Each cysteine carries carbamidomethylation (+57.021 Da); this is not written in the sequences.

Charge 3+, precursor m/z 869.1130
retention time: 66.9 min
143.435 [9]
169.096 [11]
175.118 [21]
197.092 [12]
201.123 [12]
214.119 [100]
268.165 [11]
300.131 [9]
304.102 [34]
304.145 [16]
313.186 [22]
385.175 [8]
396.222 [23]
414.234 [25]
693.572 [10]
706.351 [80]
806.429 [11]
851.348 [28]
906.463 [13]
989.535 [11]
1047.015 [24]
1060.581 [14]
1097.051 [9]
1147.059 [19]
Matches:
* VNVTVDYIRPASPATDTVPAFSER, probability 0.90
Formula: C115H181N31O38 | Precursor mass error: -0.5 ppm | Intensity explained: 73% | Protein match: Staphylococcal nuclease domain-containing protein 1 (SND1, Q863B3) | Neutral mass: 2604.317 Da | Residues whose order the peaks leave open: V1-N2, D6-R9, P10-D16, T17-V18, P19-E23
Explained peaks:
- 169.096: int PA
- 175.118: y1
- 197.092: b2-NH3
- 201.123: int VT
- 214.119: b2
- 268.165: int VPA
- 313.186: b3
- 396.222: b4-H2O
- 414.234: b4
- 706.351: y6
- 906.463: y8
- 1047.015: y19 2+
- 1060.581: b9
- 1147.059: y21 2+

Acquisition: The sample was sourced from Bos taurus. Sample conditions: material: anterior pituitary; time: 21 weeks of age. Protease used: trypsin. Instrument: Q Exactive HF, HCD.